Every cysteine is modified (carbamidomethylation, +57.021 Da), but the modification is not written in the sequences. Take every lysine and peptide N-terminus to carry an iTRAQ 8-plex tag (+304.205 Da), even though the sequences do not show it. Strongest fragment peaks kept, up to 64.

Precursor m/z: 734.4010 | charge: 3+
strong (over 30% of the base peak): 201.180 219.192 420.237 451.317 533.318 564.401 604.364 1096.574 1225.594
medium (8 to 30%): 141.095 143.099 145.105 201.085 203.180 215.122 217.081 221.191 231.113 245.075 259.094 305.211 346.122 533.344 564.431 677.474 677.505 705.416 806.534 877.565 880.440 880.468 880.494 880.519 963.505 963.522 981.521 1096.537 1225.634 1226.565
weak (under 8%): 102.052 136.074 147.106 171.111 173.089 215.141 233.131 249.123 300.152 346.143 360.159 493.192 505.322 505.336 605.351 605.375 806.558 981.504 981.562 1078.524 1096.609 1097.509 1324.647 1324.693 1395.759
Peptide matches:
  DLAEFTDEVAEIIK, very strong, 99%
Calculated monoisotopic mass: 2200.2088 Da
Intensity explained: 61%
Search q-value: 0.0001
Measured neutral mass: 2200.181 Da
Labelled peaks: internal-VA (171.111), internal-AE (201.085), internal-TD (217.081), internal-FT-H2O (231.113), internal-DE (245.075), internal-FT (249.123), internal-EVA (300.152), cleaved tag (305.211), internal-TDE (346.122), b1 (420.237), y1 (451.317), internal-EFTD (493.192), a2 (505.322), b2 (533.318), y2 (564.401), b3 (604.364), y3 (677.474), y4 (806.534), y5 (877.565), b5 (880.468), b6-H2O (963.505), b6 (981.521), b7-H2O (1078.524), b7 (1096.537), b8 (1225.594), b9 (1324.647)

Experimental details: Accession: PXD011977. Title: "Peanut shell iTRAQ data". The sample is from Arachis hypogaea. Conditions of this sample: run type: fraction series; material: shell; extract: high-pH reversed-phase peptide fraction; itraq channels: mixed treatment conditions. Digestion protease: trypsin. The instrument in this experiment was TripleTOF 5600.